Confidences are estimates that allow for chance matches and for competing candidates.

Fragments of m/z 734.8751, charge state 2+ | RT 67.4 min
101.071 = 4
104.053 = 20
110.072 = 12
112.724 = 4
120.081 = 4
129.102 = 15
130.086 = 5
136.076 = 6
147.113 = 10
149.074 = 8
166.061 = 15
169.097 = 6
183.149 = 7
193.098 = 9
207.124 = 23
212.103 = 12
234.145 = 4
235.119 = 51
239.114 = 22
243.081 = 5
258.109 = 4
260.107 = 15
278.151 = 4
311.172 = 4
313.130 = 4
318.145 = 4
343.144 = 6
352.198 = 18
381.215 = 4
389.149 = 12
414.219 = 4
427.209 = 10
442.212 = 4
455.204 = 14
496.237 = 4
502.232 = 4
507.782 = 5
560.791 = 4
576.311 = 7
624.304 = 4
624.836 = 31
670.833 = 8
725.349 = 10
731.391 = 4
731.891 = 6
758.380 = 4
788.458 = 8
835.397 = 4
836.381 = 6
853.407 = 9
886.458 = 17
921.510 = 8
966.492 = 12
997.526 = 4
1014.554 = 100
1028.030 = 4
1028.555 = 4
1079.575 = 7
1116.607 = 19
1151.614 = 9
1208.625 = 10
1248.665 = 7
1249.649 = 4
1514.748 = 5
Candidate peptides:
1. GYPHPEWIWRK 90%
Chemical formula: C72H97N19O15 | Monoisotopic mass: 1467.7412 Da | Species: Mus musculus | Neutral mass: 1467.736 Da | Termini: one end was not made by the enzyme
Fragment matches:
y1	147.113
y5	788.458
y7	1014.554
y7(2+)	507.782
y8	1151.614
y8(2+)	576.311
y9	1248.665
y9(2+)	624.836
b3	318.145
b4	455.204
y1-H2O	129.102
y1-NH3	130.086
y7-NH3	997.526
a2	193.098
a4	427.209
imm H	110.072
imm Y	136.076

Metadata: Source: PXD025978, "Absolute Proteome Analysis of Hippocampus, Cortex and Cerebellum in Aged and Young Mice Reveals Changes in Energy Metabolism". Source species: Mus musculus. Recorded for this sample: strain: C57BL/10J; extract: SDS lysate, MED FASP LysC and trypsin digest. The digest was prepared with trypsin. Precursors were fragmented using HCD; instrument: Q Exactive HF.